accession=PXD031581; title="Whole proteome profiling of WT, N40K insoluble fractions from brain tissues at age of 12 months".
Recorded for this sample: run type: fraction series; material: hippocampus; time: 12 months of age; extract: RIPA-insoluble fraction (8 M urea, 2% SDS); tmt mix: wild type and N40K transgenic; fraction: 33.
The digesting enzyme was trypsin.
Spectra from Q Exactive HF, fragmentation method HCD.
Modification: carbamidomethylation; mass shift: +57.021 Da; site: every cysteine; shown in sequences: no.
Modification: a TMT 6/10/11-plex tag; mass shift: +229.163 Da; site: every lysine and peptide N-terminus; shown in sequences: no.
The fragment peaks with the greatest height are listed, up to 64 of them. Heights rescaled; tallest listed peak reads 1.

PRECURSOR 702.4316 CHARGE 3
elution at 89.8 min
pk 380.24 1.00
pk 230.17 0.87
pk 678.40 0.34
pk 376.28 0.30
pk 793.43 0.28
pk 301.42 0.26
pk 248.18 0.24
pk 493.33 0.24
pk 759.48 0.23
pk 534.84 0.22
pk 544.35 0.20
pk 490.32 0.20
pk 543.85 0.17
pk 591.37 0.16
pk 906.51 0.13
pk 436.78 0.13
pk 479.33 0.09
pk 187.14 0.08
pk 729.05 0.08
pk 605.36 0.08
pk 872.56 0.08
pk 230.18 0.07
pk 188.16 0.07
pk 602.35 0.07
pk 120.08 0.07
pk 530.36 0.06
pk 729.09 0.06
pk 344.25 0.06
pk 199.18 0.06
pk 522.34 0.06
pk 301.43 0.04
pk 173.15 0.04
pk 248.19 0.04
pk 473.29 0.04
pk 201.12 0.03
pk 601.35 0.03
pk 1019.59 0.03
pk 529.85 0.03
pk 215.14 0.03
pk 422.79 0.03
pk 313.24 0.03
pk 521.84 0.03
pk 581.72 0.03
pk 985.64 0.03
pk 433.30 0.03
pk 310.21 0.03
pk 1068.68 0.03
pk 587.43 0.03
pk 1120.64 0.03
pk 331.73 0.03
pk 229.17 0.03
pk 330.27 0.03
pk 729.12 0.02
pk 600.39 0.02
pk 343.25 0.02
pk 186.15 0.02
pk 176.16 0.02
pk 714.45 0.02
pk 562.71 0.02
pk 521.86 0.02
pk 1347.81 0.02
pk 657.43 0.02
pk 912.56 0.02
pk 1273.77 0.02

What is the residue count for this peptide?
The peptide is 13 residues long.

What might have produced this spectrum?
KGDILTLLN[+0.9840]STNK
How sure: almost certain

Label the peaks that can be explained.
187.14 int(LT-CO), 215.14 int(LT), 230.17 whole tag, 376.28 y1, 380.24 b3²⁺, 436.78 b4²⁺, 473.29 y2-NH3, 490.32 y2, 493.33 b5²⁺, 534.84 b6-H2O²⁺, 543.85 b6²⁺, 544.35 b6²⁺+i, 587.43 b1, 591.37 y3, 600.39 b7²⁺, 678.40 y4, 714.45 b9²⁺, 759.48 b3, 793.43 y5, 872.56 b4, 906.51 y6, 985.64 b5, 1019.59 y7, 1068.68 b6-H2O, 1120.64 y8

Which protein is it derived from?
Spectrin alpha chain, non-erythrocytic 1 (Sptan1, P16546), residues 990 to 1002.

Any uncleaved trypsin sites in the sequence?
Yes: after K1 (1 in all).